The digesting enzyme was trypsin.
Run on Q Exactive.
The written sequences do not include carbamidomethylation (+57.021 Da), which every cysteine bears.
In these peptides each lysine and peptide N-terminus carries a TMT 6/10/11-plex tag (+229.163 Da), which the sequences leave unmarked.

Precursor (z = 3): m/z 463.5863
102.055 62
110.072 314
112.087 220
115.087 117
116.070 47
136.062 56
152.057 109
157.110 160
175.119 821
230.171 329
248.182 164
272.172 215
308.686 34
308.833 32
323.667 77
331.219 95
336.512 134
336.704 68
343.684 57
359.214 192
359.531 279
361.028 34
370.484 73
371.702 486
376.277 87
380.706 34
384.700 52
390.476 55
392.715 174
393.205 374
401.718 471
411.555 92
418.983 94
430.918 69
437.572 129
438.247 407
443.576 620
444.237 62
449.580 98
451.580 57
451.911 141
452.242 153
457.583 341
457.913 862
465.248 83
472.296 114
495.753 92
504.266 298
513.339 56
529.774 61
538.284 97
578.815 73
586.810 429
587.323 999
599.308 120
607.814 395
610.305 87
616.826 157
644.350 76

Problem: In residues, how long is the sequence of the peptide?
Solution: 9 residues long.

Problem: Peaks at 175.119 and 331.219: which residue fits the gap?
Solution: Difference 156.100, in line with arginine (R) (residue mass 156.101).

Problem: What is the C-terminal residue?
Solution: Arginine [R].

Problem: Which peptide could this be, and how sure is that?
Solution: ELDGERERR
Est. probability: 0.99

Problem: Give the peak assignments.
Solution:
ion	m/z
E immonium	102.055
R-17 immonium	112.087
y1-18	157.110
y1	175.119
intact tag	230.171
y4^2+	308.686
y2	331.219
b1	359.214
y6-18^2+	392.715
y6-17^2+	393.205
y6^2+	401.718
p-18^3+	457.583
p-17^3+	457.913
b6^2+	465.248
b2	472.296
b7^2+	529.774
b3	587.323
b8-17^2+	599.308
b8^2+	607.814
b4	644.350